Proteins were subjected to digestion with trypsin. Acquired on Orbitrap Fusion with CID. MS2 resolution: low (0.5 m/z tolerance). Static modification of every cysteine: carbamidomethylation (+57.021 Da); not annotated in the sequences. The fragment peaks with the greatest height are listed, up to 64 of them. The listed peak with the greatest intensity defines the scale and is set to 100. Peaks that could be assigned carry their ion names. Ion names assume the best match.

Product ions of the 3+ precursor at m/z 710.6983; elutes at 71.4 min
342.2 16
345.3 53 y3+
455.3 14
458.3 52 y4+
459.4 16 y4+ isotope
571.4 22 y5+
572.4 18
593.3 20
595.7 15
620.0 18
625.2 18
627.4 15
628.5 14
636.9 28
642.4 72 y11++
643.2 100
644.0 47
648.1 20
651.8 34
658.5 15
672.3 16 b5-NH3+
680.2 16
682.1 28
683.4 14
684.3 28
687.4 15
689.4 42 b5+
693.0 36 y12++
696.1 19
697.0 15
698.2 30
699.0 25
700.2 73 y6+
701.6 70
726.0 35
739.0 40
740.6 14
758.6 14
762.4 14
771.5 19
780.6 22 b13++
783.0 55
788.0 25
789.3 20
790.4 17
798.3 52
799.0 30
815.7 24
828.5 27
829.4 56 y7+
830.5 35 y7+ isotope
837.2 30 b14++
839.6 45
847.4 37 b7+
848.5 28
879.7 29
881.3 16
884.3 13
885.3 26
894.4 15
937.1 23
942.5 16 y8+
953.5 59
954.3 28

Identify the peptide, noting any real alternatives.
YM[Oxidation]HQLGTPEDLEELLAVR (confident)

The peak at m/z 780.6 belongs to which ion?
mz=780.6; ion=b13++; description=the first 13 residues (YMHQLGTPEDLEE), charge 2+